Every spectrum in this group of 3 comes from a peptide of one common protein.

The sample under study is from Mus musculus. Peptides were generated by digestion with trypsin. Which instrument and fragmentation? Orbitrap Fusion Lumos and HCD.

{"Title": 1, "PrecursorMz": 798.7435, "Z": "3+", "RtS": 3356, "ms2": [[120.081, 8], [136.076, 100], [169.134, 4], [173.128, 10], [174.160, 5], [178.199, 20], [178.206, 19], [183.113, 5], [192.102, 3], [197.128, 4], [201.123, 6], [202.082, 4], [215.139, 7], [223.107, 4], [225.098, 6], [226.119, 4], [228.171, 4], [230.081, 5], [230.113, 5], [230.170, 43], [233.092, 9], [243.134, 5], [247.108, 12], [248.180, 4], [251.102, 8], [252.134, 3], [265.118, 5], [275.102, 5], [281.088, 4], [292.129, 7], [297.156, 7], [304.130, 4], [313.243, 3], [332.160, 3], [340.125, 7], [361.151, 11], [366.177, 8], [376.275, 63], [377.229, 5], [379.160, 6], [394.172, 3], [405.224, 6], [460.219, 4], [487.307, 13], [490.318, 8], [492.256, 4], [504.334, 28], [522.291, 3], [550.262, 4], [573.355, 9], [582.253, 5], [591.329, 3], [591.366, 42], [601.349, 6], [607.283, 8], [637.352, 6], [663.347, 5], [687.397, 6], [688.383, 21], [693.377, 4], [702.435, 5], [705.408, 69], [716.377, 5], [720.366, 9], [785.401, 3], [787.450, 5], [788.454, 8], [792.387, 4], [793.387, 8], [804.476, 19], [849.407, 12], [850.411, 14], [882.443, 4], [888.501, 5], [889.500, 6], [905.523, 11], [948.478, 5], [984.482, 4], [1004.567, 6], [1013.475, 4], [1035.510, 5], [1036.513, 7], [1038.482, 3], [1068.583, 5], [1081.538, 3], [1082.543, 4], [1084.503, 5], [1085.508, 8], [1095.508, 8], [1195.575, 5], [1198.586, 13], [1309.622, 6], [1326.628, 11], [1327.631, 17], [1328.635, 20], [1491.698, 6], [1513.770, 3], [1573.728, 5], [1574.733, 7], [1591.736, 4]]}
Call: GAYSVGPLHSDLEYTVNSQK[TMT6plex], probability 0.99
Fragment ions: 136.076 [immonium Y] | 173.128 [int TV-CO] | 183.113 [int TV-H2O] | 201.123 [int TV] | 202.082 [int NS] | 215.139 [int LE-CO] | 223.107 [int YS-CO] | 225.098 [int HS] | 230.170 [tag ion] | 233.092 [int YS-H2O] | 243.134 [int LE] | 247.108 [int YT-H2O] | 251.102 [int YS] | 265.118 [int YT] | 292.129 [b3+] | 340.125 [int HSD] | 361.151 [b4-H2O+] | 376.275 [y1+] | 379.160 [b4+] | 405.224 [int GPLH] | 460.219 [b5-H2O+] | 487.307 [y2-NH3+] | 504.334 [y2+] | 550.262 [int PLHSD] | 573.355 [y3-H2O+] | 591.366 [y3+] | 663.347 [int PLHSDL] | 687.397 [y4-H2O+] | 688.383 [y4-NH3+] | 705.408 [y4+] | 787.450 [y5-NH3+] | 804.476 [y5+] | 882.443 [b9+] | 888.501 [y6-NH3+] | 889.500 [y6-NH3+ isotope] | 905.523 [y6+] | 1068.583 [y7+] | 1084.503 [b11+] | 1326.628 [b13+] | 1327.631 [b13+ isotope] | 1328.635 [b13+ 2nd isotope]

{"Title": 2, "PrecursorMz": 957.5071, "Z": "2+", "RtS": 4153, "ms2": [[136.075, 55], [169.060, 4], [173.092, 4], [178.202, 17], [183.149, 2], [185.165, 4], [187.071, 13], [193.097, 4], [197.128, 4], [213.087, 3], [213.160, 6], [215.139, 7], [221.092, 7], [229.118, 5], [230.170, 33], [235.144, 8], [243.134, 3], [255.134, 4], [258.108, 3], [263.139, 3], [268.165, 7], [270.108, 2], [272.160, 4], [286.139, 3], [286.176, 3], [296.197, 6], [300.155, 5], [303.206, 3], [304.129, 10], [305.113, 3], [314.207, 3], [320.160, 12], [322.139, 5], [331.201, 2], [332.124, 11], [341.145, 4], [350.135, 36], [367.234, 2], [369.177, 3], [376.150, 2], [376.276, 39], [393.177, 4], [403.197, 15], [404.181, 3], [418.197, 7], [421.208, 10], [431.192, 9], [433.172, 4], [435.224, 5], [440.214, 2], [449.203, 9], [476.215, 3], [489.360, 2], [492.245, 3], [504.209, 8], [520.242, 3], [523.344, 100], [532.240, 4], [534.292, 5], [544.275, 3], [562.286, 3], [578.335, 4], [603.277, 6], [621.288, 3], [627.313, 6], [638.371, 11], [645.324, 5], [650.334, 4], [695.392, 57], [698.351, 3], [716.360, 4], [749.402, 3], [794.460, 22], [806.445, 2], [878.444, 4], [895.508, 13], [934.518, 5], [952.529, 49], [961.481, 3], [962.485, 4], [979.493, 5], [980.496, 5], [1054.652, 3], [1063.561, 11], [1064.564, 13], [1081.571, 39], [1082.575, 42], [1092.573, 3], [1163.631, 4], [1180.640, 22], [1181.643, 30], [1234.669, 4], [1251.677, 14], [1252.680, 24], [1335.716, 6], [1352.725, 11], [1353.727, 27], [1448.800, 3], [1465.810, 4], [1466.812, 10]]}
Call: EGYVLTAVEGTVGDFK[TMT6plex], probability 0.99
Fragment ions: 136.075 [immonium Y] | 169.060 [b2-H2O+] | 173.092 [int TA] | 185.165 [int VL-CO] | 187.071 [b2+] | 193.097 [int GY-CO] | 197.128 [int LT-H2O] | 213.160 [int VL] | 215.139 [int LT] | 221.092 [int GY] | 229.118 [int VE] | 230.170 [tag ion] | 235.144 [int YV-CO] | 263.139 [int YV] | 268.165 [int LTA-H2O] | 272.160 [int TAV] | 286.139 [int VEG] | 286.176 [int LTA] | 296.197 [int VLT-H2O] | 300.155 [int AVE] | 314.207 [int VLT] | 320.160 [int GYV] | 322.139 [a3+] | 332.124 [b3-H2O+] | 350.135 [b3+] | 376.276 [y1+] | 421.208 [a4+] | 431.192 [b4-H2O+] | 449.203 [b4+] | 523.344 [y2+] | 534.292 [a5+] | 544.275 [b5-H2O+] | 562.286 [b5+] | 638.371 [y3+] | 645.324 [b6-H2O+] | 695.392 [y4+] | 716.360 [b7-H2O+] | 794.460 [y5+] | 895.508 [y6+] | 934.518 [y7-H2O+] | 952.529 [y7+] | 962.485 [b9+] | 1063.561 [y8-H2O+] | 1064.564 [y8-H2O+ isotope] | 1081.571 [y8+] | 1082.575 [y8+ isotope] | 1180.640 [y9+] | 1181.643 [y9+ isotope] | 1251.677 [y10+] | 1352.725 [y11+] | 1465.810 [y12+]

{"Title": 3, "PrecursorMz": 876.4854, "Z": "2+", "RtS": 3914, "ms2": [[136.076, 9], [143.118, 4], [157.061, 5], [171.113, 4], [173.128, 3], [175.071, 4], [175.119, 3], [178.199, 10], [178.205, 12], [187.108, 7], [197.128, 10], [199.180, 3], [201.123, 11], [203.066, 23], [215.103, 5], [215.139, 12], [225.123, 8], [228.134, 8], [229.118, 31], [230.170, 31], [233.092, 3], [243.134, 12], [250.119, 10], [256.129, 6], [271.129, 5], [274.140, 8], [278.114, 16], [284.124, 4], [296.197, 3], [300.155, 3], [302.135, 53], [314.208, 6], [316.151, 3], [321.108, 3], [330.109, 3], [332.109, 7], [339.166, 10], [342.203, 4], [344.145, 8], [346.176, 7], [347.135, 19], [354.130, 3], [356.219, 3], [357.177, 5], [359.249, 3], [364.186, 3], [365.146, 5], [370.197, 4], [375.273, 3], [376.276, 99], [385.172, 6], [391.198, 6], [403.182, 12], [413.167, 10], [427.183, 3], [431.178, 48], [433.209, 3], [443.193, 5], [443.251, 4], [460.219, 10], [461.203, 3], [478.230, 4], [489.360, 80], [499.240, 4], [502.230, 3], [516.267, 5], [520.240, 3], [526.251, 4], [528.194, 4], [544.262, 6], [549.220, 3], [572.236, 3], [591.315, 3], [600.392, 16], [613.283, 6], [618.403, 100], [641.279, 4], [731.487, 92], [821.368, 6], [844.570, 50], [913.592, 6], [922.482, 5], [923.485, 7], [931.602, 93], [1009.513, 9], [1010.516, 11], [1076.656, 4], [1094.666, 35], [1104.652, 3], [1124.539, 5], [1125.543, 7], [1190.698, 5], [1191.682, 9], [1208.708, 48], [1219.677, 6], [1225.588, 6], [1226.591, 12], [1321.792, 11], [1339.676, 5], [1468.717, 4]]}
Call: SDVEINYSLIEIK[TMT6plex], probability 0.99
Fragment ions: 136.076 [immonium Y] | 173.128 [int SL-CO] | 175.071 [a2+] | 187.108 [int DV-CO] | 201.123 [int SL] | 203.066 [b2+] | 215.103 [int DV] | 215.139 [int EI-CO] | 225.123 [int EI-H2O] | 228.134 [int IN] | 229.118 [int VE] | 230.170 [tag ion] | 243.134 [int EI] | 250.119 [int NY-CO] | 274.140 [a3+] | 278.114 [int NY] | 284.124 [b3-H2O+] | 296.197 [int SLI-H2O] | 302.135 [b3+] | 314.208 [int SLI] | 339.166 [int EIN-H2O] | 342.203 [int VEI] | 344.145 [int DVE] | 346.176 [int YSL-H2O] | 347.135 [int NYS-H2O] | 356.219 [int LIE] | 357.177 [int EIN] | 359.249 [y1-NH3+] | 364.186 [int YSL] | 365.146 [int NYS] | 376.276 [y1+] | 391.198 [int INY] | 403.182 [a4+] | 413.167 [b4-H2O+] | 431.178 [b4+] | 443.251 [int SLIE] | 478.230 [int INYS] | 489.360 [y2+] | 516.267 [a5+] | 520.240 [int EINY] | 526.251 [b5-H2O+] | 544.262 [b5+] | 600.392 [y3-H2O+] | 618.403 [y3+] | 641.279 [b6-NH3+] | 731.487 [y4+] | 821.368 [b7+] | 844.570 [y5+] | 913.592 [y6-H2O+] | 931.602 [y6+] | 1076.656 [y7-H2O+] | 1094.666 [y7+] | 1190.698 [y8-H2O+] | 1191.682 [y8-NH3+] | 1208.708 [y8+] | 1321.792 [y9+]

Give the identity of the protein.
BOS complex subunit NOMO1 (Nomo1, Q6GQT9).

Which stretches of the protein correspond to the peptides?
SDVEINYSLIEIK (37-49), GAYSVGPLHSDLEYTVNSQK (828-847), EGYVLTAVEGTVGDFK (848-863).

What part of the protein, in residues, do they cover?
Coverage 4% (49/1214 residues).